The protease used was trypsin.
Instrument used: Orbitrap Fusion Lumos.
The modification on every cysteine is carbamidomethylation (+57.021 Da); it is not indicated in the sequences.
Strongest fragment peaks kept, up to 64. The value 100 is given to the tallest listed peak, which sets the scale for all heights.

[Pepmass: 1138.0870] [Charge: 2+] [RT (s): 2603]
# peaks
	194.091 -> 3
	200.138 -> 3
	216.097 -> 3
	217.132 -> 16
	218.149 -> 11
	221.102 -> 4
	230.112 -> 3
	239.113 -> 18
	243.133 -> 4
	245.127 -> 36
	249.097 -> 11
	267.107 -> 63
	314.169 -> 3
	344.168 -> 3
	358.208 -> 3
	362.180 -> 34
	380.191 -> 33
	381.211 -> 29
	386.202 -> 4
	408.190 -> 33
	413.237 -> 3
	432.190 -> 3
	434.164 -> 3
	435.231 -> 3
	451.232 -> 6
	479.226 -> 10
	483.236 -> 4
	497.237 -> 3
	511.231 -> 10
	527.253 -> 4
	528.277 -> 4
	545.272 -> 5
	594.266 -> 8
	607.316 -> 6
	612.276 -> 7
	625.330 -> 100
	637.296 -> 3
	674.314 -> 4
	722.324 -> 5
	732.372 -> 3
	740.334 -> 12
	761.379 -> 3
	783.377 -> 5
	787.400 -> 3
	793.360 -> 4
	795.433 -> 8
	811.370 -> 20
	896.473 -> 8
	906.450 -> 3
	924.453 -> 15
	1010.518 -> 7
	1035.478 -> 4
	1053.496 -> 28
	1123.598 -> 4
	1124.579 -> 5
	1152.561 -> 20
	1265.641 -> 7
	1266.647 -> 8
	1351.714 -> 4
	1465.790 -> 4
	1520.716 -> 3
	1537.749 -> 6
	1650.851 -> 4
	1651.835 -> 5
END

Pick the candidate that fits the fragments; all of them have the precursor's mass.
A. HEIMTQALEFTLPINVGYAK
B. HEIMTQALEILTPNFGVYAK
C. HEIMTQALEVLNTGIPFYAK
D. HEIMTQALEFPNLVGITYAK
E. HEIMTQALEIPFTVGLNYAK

Answer: C
The b and y ions that match come to 11 for A, 11 for B, 21 for C, 11 for D and 11 for E.

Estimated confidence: 0.99
Peak identities:
218.149: y2
381.211: y3
528.277: y4
625.330: y5
795.433: y7
896.473: y8
1010.518: y9
1123.598: y10
1351.714: y12
267.107: b2
380.191: b3
511.231: b4
612.276: b5
740.334: b6
811.370: b7
924.453: b8
1053.496: b9
1152.561: b10
1265.641: b11
1537.749: b14
1650.851: b15
200.138: y2-H2O
249.097: b2-H2O
362.180: b3-H2O
594.266: b5-H2O
722.324: b6-H2O
793.360: b7-H2O
906.450: b8-H2O
1035.478: b9-H2O
1520.716: b14-NH3
239.113: a2
483.236: a4
783.377: a7
216.097: internal NT
217.132: internal PF-CO
230.112: internal TQ
243.133: internal EI
245.127: internal PF
314.169: internal ALE
358.208: internal IPF
386.202: internal LNTG
408.190: internal PFY
413.237: internal ALEV
432.190: internal MTQA
479.226: internal PFYA
1266.647: b11 M+1